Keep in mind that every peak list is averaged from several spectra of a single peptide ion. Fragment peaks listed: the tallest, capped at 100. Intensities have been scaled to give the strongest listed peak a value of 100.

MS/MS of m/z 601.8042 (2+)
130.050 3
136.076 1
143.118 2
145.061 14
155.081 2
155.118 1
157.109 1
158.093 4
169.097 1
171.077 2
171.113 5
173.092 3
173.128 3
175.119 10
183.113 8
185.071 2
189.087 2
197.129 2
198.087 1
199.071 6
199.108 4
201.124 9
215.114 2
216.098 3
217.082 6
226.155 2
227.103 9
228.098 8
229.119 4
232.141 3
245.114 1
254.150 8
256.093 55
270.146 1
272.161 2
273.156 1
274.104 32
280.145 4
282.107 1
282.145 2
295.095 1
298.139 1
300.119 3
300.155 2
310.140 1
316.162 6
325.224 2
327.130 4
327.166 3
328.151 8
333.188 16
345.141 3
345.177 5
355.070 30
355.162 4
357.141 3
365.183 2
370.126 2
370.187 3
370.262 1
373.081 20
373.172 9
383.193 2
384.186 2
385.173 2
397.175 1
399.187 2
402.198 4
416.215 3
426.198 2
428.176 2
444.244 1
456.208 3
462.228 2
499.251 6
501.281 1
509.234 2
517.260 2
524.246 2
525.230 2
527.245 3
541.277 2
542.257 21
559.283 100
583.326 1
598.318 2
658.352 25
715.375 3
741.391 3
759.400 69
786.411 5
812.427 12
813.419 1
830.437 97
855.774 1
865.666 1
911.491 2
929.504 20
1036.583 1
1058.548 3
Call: GSEVATVPETGR
Reliability: 0.99
Calculated monoisotopic mass: 1201.5939 Da
Explained intensity: 78%
Cleavages seen: 10 of 11
Fragment ions:
143.118	internal VA-CO
145.061	b2
155.081	internal AT-H2O
157.109	y1-H2O
158.093	y1-NH3
171.113	internal VA
173.092	internal AT
173.128	internal TV-CO
175.119	y1
183.113	internal TV-H2O
189.087	internal SE-CO
197.129	internal VP
199.071	internal SE-H2O
199.108	internal PE-CO
201.124	internal TV
215.114	y2-NH3
217.082	internal SE
227.103	internal PE
229.119	internal EV
232.141	y2
254.150	internal VAT-H2O
256.093	b3-H2O
272.161	internal VAT
274.104	b3
282.145	internal EVA-H2O
300.155	internal EVA
310.140	internal PET-H2O
316.162	y3-NH3
328.151	internal PET
333.188	y3
345.177	a4
355.162	b4-H2O
373.172	b4
385.173	internal PETG
426.198	b5-H2O
462.228	y4
527.245	b6-H2O
541.277	y5-H2O
542.257	y5-NH3
559.283	y5
658.352	y6
759.400	y7
812.427	y8-H2O
813.419	y8-H2O 13C
830.437	y8
911.491	y9-H2O
929.504	y9
1058.548	y10

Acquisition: The biological source of the sample is Mus musculus. The data were collected using HCD fragmentation.